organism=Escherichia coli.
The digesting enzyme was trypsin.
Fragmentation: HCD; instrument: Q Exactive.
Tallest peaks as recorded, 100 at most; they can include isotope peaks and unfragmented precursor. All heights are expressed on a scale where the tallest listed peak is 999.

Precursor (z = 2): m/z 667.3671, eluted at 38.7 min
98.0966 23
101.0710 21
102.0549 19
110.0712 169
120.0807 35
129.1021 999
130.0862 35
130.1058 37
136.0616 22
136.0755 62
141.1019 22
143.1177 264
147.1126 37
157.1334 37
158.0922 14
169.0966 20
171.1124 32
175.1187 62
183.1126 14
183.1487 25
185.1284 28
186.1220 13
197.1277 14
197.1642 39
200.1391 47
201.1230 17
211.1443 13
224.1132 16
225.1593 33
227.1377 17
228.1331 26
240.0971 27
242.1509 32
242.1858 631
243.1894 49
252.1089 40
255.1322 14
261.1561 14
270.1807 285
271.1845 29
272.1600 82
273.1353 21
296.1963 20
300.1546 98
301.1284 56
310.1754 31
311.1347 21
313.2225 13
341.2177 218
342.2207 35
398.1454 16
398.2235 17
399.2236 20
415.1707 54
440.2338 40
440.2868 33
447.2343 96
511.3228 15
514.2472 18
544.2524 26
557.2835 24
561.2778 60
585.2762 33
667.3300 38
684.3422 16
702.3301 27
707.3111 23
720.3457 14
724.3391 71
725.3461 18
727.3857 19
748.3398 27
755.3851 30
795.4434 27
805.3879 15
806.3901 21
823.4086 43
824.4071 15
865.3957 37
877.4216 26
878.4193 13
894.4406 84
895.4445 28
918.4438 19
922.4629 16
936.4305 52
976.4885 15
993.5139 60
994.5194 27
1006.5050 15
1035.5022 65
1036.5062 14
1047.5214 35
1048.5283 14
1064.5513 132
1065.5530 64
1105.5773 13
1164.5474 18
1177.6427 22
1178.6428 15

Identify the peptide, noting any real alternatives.
  [+57.0215]-VLAVAVYNHYK	0.85
  something else	0.15

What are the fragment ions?
y1 at 147.1126; y2 at 310.1754; y3 at 447.2343; y4 at 561.2778; y5 at 724.3391; y6 at 823.4086; y7 at 894.4406; y8 at 993.5139; y9 at 1064.5513; y10 at 1177.6427; b2 at 270.1807; b3 at 341.2177; b4 at 440.2868; b5 at 511.3228; y1-NH3 at 130.0862; y4-NH3 at 544.2524; y5-NH3 at 707.3111; y7-NH3 at 877.4216; y8-NH3 at 976.4885; y9-NH3 at 1047.5214; a1 at 129.1021; a2 at 242.1858; a3 at 313.2225; internal AV-CO at 143.1177; internal LA-CO at 157.1334; internal AV at 171.1124; internal LA at 185.1284; internal NH-CO at 224.1132; internal AVA at 242.1509; internal NH at 252.1089; internal HY-CO at 273.1353; internal HY at 301.1284; internal YNH at 415.1707; imm H at 110.0712; imm Y at 136.0755; a1 isotope at 130.1058; a2 isotope at 243.1894; b2 isotope at 271.1845; b3 isotope at 342.2207; y5 isotope at 725.3461; y6 isotope at 824.4071; y7-NH3 isotope at 878.4193; y7 isotope at 895.4445; y8 isotope at 994.5194; y9-NH3 isotope at 1048.5283; y9 isotope at 1065.5530; y10 isotope at 1178.6428

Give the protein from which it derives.
ATP-dependent Clp protease ATP-binding subunit ClpX (clpX, P0A6H3), residues 87 to 97.

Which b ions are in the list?
b2, b3, b4 and b5.